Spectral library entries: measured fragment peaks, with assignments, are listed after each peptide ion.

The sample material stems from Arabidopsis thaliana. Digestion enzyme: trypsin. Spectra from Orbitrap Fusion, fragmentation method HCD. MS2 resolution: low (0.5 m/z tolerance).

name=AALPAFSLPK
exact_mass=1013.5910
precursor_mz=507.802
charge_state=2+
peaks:
m/z = 201.06 intensity = 3; m/z = 211.12 intensity = 12; m/z = 212.05 intensity = 2;
m/z = 226.21 intensity = 6 assignment = y2-H2O; m/z = 227.09 intensity = 3; m/z = 244.21 intensity = 31 assignment = y2;
m/z = 245.10 intensity = 4; m/z = 252.07 intensity = 3; m/z = 256.17 intensity = 10 assignment = b3;
m/z = 257.19 intensity = 2; m/z = 269.15 intensity = 3; m/z = 280.14 intensity = 5;
m/z = 288.16 intensity = 3; m/z = 294.09 intensity = 2; m/z = 306.22 intensity = 2;
m/z = 316.12 intensity = 10; m/z = 317.11 intensity = 3; m/z = 330.15 intensity = 2;
m/z = 351.21 intensity = 19; m/z = 352.20 intensity = 3; m/z = 357.16 intensity = 5 assignment = y3;
m/z = 369.17 intensity = 3; m/z = 371.88 intensity = 2; m/z = 379.84 intensity = 3;
m/z = 380.46 intensity = 100 assignment = y7^2; m/z = 381.47 intensity = 3; m/z = 382.00 intensity = 4;
m/z = 385.20 intensity = 12; m/z = 393.28 intensity = 3; m/z = 398.95 intensity = 2;
m/z = 403.24 intensity = 15; m/z = 404.29 intensity = 3; m/z = 436.68 intensity = 5;
m/z = 442.99 intensity = 3; m/z = 444.30 intensity = 6 assignment = y4; m/z = 445.30 intensity = 4;
m/z = 470.30 intensity = 5; m/z = 477.99 intensity = 3; m/z = 479.20 intensity = 3;
m/z = 480.18 intensity = 3; m/z = 488.34 intensity = 13; m/z = 489.39 intensity = 3;
m/z = 490.29 intensity = 4; m/z = 498.34 intensity = 19; m/z = 499.40 intensity = 8;
m/z = 516.26 intensity = 18; m/z = 517.12 intensity = 6; m/z = 591.35 intensity = 18 assignment = y5;
m/z = 592.26 intensity = 7 assignment = y5+i; m/z = 597.43 intensity = 4; m/z = 613.28 intensity = 2;
m/z = 662.38 intensity = 27 assignment = y6; m/z = 663.35 intensity = 12 assignment = y6+i; m/z = 710.40 intensity = 4;
m/z = 741.37 intensity = 3 assignment = y7-H2O; m/z = 757.41 intensity = 2; m/z = 758.96 intensity = 4;
m/z = 759.41 intensity = 97 assignment = y7; m/z = 760.46 intensity = 62; m/z = 762.19 intensity = 3;
m/z = 815.49 intensity = 3; m/z = 872.55 intensity = 6 assignment = y8; m/z = 873.67 intensity = 3 assignment = y8+i;
m/z = 916.46 intensity = 2
Estimated confidence: 99%

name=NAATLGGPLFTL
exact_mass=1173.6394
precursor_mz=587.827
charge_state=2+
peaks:
m/z = 211.18 intensity = 11; m/z = 212.07 intensity = 15; m/z = 215.15 intensity = 16 assignment = y2-H2O;
m/z = 221.10 intensity = 21; m/z = 229.15 intensity = 13 assignment = a3; m/z = 233.14 intensity = 100 assignment = y2;
m/z = 234.22 intensity = 10; m/z = 240.11 intensity = 10 assignment = b3-NH3; m/z = 249.11 intensity = 27;
m/z = 257.05 intensity = 20 assignment = b3; m/z = 297.22 intensity = 14; m/z = 298.27 intensity = 10;
m/z = 299.14 intensity = 15; m/z = 325.29 intensity = 19; m/z = 340.15 intensity = 25 assignment = b4-H2O;
m/z = 341.19 intensity = 11; m/z = 341.72 intensity = 15; m/z = 358.22 intensity = 32 assignment = b4;
m/z = 359.13 intensity = 14; m/z = 362.21 intensity = 15 assignment = y3-H2O; m/z = 380.21 intensity = 12 assignment = y3;
m/z = 385.30 intensity = 13; m/z = 395.18 intensity = 9; m/z = 398.14 intensity = 11;
m/z = 410.20 intensity = 12; m/z = 412.28 intensity = 11; m/z = 413.28 intensity = 17;
m/z = 426.15 intensity = 12; m/z = 427.22 intensity = 11; m/z = 430.28 intensity = 13;
m/z = 436.45 intensity = 10; m/z = 442.17 intensity = 21; m/z = 444.21 intensity = 15;
m/z = 453.21 intensity = 15 assignment = b5-H2O; m/z = 456.22 intensity = 11; m/z = 472.22 intensity = 21;
m/z = 473.21 intensity = 13; m/z = 506.10 intensity = 12; m/z = 511.28 intensity = 11 assignment = b6-NH3;
m/z = 515.29 intensity = 10; m/z = 516.39 intensity = 10; m/z = 521.26 intensity = 15;
m/z = 522.33 intensity = 11; m/z = 527.27 intensity = 30; m/z = 528.29 intensity = 13;
m/z = 530.35 intensity = 13; m/z = 552.20 intensity = 14; m/z = 553.25 intensity = 11;
m/z = 555.27 intensity = 12; m/z = 557.25 intensity = 10; m/z = 567.31 intensity = 10 assignment = b7-H2O;
m/z = 568.18 intensity = 20; m/z = 569.32 intensity = 36; m/z = 570.28 intensity = 82;
m/z = 571.11 intensity = 28; m/z = 572.22 intensity = 13; m/z = 573.33 intensity = 13;
m/z = 585.38 intensity = 20 assignment = b7; m/z = 668.39 intensity = 14; m/z = 686.57 intensity = 22;
m/z = 760.20 intensity = 15; m/z = 777.42 intensity = 17 assignment = b9-H2O; m/z = 778.40 intensity = 21 assignment = b9-NH3;
m/z = 795.45 intensity = 23 assignment = b9
Estimated confidence: 99%